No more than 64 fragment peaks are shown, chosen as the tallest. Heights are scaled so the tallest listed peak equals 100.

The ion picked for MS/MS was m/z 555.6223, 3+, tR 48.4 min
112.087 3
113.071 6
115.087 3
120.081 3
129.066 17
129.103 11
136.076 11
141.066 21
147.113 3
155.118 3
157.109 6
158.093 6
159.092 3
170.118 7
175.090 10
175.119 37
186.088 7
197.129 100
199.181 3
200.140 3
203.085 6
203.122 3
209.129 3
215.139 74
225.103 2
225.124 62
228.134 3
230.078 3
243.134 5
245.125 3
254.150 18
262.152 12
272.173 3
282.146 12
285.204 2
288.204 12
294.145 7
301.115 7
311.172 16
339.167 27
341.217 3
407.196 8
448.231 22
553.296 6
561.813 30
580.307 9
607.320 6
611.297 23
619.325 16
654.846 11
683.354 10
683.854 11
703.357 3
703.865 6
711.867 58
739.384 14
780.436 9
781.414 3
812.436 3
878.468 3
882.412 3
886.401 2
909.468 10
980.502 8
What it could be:
1. ELGGADNIRKYWSR	99%
Cleavages seen: 10 of 13
Protein: ADP-ribosylation factor-like protein 15 (ARL15, Q9NXU5)
Location: 82-95
Species: Homo sapiens
Order taken from the database: E1-L2, N7-R9
Marked peaks:
112.09 immonium R-NH3
129.07 internal GA
136.08 immonium Y
157.11 y1-H2O
158.09 y1-NH3
159.09 immonium W
175.12 y1
186.09 internal GGA
200.14 internal NI-CO
215.14 a2
225.12 b2-H2O
228.13 internal NI
230.08 internal DN
243.13 b2
245.13 y2-NH3
262.15 y2
282.15 b3-H2O
285.20 internal RK
301.12 internal ADN
339.17 b4-H2O
448.23 y3
553.30 y8-NH3^2
561.81 y8^2
611.30 y4
619.33 y9^2
654.85 y10^2
683.35 y11^2
683.85 y11^2 M+1
703.36 y12-NH3^2
711.87 y12^2
739.38 y5
878.47 y6-NH3

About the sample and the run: Organism(s): Homo sapiens. The proteins were cleaved with trypsin. Peptide fragmentation: HCD.